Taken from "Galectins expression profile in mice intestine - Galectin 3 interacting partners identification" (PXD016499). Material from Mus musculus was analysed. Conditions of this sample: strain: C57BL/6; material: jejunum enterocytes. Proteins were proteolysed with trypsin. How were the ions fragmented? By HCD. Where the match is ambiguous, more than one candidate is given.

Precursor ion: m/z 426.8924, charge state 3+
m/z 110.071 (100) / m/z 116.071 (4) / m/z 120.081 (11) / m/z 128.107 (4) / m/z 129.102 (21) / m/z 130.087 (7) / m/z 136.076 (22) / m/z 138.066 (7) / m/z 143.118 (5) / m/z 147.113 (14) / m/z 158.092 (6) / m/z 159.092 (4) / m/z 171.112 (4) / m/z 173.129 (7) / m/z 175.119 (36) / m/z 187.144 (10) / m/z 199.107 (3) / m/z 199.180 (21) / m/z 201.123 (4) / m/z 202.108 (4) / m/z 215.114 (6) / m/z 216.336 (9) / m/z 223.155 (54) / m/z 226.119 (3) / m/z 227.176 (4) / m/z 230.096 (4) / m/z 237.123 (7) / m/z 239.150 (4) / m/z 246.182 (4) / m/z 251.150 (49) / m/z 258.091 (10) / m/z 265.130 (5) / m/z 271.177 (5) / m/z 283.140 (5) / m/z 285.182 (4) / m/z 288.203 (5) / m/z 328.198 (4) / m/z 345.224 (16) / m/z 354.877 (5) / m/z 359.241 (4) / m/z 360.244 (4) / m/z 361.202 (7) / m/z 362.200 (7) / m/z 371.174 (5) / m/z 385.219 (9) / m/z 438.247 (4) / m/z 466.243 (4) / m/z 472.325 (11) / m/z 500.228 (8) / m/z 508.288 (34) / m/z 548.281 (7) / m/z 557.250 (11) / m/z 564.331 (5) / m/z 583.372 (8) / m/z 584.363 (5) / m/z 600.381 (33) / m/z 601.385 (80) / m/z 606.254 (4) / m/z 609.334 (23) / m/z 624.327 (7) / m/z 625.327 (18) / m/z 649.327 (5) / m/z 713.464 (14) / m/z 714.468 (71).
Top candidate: (cam)-NKPC(cam)ITYGLR, probability 50% or NK(cam)PC(cam)ITYGLR, probability 15%
These differ only in where the modification sits.
Precursor neutral mass: 1277.655 Da
Assigned peaks, assuming the first: 175.119 y1 | 288.203 y2 | 345.224 y3 | 508.288 y4 | 609.334 y5 | 557.250 b4 | 158.092 y1-17 | 271.177 y2-17 | 328.198 y3-17 | 283.140 b2-17 | 136.076 immonium Y